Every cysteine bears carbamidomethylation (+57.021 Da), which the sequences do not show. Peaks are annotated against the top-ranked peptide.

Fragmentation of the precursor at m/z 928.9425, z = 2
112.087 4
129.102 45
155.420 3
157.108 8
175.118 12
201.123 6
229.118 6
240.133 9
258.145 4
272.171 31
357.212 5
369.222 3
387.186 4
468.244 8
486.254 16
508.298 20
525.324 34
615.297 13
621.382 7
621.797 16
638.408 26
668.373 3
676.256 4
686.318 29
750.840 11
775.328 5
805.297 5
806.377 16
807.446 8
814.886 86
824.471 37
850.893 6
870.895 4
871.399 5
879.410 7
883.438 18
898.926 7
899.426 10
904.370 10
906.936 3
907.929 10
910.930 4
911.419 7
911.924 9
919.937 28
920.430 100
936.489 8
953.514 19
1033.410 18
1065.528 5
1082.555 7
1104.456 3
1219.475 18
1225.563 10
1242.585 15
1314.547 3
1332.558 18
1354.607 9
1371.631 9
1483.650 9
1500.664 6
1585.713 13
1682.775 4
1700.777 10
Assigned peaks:
y(1): 175.118
y(2): 272.171
y(4): 525.324
y(5): 638.408
y(7): 824.471
y(8): 953.514
y(9): 1082.555
y(10): 1242.585
y(10)²⁺: 621.797
y(11): 1371.631
y(11)²⁺: 686.318
y(12): 1500.664
y(12)²⁺: 750.840
y(13)²⁺: 814.886
y(14)²⁺: 879.410
b(2): 229.118
b(3): 357.212
b(4): 486.254
b(5): 615.297
b(6): 775.328
b(7): 904.370
b(8): 1033.410
b(10): 1219.475
b(11): 1332.558
b(13): 1585.713
b(14): 1682.775
y(1)-H2O: 157.108
y(4)-NH3: 508.298
y(5)-NH3: 621.382
y(7)-NH3: 807.446
y(8)-NH3: 936.489
y(9)-NH3: 1065.528
y(10)-NH3: 1225.563
y(11)-NH3: 1354.607
y(12)-NH3: 1483.650
y(13)-NH3²⁺: 806.377
y(14)-NH3²⁺: 870.895
b(4)-H2O: 468.244
b(11)-H2O: 1314.547
a(2): 201.123
prec-H2O²⁺: 919.937
prec-NH3²⁺: 920.430
EK-H2O internal: 240.133
EK internal: 258.145
EKE internal: 387.186
immonium R-NH3: 112.087
y(14)-NH3²⁺ isotope: 871.399
Hits:
1. VEKEECEEGEIPRPR	99%
Modified residues: only the fixed ones
Formula: C76H125N23O29S
Cleavages seen: 12 of 14
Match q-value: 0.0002

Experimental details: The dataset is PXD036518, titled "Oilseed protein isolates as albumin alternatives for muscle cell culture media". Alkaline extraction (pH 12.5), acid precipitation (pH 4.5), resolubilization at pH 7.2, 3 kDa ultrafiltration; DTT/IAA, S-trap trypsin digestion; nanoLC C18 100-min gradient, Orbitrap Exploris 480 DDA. Conditions of this sample: organism: Glycine max; material: soybean protein isolate; extract: alkaline extraction, acid precipitation, soluble at pH 7.2, ultrafiltration 3 kDa. Protein digestion was performed with trypsin. These are HCD spectra acquired on Orbitrap Exploris 480.